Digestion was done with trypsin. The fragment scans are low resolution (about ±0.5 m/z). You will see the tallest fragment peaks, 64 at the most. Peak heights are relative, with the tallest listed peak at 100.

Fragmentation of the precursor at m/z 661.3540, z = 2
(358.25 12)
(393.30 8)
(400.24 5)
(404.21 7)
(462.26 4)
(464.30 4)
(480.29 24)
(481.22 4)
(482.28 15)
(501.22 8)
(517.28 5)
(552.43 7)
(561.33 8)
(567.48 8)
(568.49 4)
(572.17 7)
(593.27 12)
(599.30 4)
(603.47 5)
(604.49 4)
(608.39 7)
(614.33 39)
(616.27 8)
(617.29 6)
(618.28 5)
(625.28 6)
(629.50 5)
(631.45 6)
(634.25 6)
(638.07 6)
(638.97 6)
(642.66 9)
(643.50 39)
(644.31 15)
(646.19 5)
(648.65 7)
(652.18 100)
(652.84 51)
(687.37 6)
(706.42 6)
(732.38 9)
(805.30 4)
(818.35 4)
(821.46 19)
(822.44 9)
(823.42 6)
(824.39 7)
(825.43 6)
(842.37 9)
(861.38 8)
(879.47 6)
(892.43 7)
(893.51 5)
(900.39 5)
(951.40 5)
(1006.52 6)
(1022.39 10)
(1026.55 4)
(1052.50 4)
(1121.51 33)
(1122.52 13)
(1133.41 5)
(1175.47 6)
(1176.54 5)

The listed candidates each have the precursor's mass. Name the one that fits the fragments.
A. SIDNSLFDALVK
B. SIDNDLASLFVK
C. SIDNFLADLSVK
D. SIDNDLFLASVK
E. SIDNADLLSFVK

E - SIDNADLLSFVK. Tally of matched b and y ions: 8 for A, 8 for B, 6 for C, 9 for D and 14 for E.

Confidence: firm
Peak labels: 393.30: y3+, 462.26: y4-H2O+, 480.29: y4+, 481.22: y4+ 13C, 501.22: b5+, 561.33: y10++, 593.27: y5+, 599.30: b6-NH3+, 616.27: b6+, 652.18: parent-H2O++, 706.42: y6+, 821.46: y7+, 822.44: y7+ 13C, 824.39: b8-H2O+, 842.37: b8+, 892.43: y8+, 1006.52: y9+, 1121.51: y10+, 1122.52: y10+ 13C